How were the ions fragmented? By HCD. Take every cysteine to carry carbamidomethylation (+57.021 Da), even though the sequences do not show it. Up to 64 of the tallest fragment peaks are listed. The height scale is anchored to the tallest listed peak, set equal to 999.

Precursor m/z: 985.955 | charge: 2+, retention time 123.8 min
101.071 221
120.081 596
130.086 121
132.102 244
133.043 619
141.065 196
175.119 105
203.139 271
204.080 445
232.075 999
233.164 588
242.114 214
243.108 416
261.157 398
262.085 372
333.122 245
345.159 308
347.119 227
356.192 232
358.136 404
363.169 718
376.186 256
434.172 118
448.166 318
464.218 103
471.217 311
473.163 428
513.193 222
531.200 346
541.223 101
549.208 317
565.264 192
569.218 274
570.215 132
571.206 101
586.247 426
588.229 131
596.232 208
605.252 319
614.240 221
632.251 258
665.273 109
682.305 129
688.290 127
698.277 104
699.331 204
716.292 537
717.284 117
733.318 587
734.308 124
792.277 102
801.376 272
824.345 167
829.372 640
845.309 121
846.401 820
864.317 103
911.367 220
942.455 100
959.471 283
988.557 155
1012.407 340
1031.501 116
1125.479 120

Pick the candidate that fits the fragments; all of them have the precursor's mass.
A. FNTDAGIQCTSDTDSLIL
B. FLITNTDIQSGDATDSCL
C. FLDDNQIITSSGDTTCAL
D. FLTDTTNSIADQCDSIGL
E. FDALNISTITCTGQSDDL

(C)
The b and y ions that match come to 2 for A, 2 for B, 14 for C, 2 for D and 1 for E.

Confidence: confident
Peak annotations:
  132.102 y1
  203.139 y2
  363.169 y3
  464.218 y4
  565.264 y5
  824.345 y8
  911.367 y9
  1012.407 y10
  261.157 b2
  376.186 b3
  605.252 b5
  733.318 b6
  846.401 b7
  959.471 b8
  345.159 y3-H2O
  588.229 b5-NH3
  716.292 b6-NH3
  829.372 b7-NH3
  942.455 b8-NH3
  233.164 a2
  204.080 internal CA-CO
  232.075 internal CA
  243.108 internal NQ
  262.085 internal TC
  333.122 internal TCA
  347.119 internal SSGD
  356.192 internal NQI
  358.136 internal DNQ
  434.172 internal TTCA
  471.217 internal DNQI
  473.163 internal DDNQ
  101.071 immonium Q
  120.081 immonium F
  133.043 immonium C(cam)